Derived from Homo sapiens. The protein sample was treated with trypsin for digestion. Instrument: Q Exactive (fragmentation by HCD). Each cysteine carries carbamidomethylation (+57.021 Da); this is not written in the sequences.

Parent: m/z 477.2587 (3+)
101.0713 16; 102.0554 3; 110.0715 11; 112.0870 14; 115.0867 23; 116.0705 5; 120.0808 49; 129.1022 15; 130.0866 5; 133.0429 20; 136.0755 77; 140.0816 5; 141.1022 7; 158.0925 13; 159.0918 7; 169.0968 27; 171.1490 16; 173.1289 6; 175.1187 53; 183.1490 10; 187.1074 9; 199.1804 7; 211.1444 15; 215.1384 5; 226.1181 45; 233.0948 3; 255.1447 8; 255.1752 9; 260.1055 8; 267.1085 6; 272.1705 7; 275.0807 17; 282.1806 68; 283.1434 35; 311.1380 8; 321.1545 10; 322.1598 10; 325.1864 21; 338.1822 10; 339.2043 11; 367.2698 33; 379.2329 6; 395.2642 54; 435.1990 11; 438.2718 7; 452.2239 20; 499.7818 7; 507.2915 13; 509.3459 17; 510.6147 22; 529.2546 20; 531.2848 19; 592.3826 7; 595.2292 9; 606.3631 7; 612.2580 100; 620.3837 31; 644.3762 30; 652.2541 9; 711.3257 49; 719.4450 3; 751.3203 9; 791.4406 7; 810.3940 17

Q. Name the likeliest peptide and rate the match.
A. LPALPQVVCNYR, 99%

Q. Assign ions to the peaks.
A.
101.0713 → immonium Q
112.0870 → immonium R-NH3
133.0429 → immonium C(cam)
136.0755 → immonium Y
141.1022 → internal PA-CO
158.0925 → y(1)-NH3
169.0968 → internal PA
175.1187 → y(1)
183.1490 → a(2)
211.1444 → b(2)
226.1181 → internal PQ
260.1055 → internal VC
275.0807 → internal CN
282.1806 → b(3)
321.1545 → y(2)-NH3
325.1864 → internal PQV
338.1822 → y(2)
339.2043 → internal LPQ
367.2698 → a(4)
379.2329 → internal PALP
395.2642 → b(4)
435.1990 → y(3)-NH3
438.2718 → internal LPQV
452.2239 → y(3)
507.2915 → internal PALPQ
592.3826 → a(6)
595.2292 → y(4)-NH3
606.3631 → internal PALPQV
612.2580 → y(4)
620.3837 → b(6)
711.3257 → y(5)
719.4450 → b(7)
810.3940 → y(6)

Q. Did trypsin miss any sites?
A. No site was missed.

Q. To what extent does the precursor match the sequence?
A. The theoretical value, m/z 477.2589, yields a relative error of -0.3 ppm.

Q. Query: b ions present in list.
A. b2, b3, b4, b6 and b7.

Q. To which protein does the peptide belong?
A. Choriogonadotropin subunit beta variant 1 (CGB1, A6NKQ9), residues 99 to 110 (shared; other genes: 3).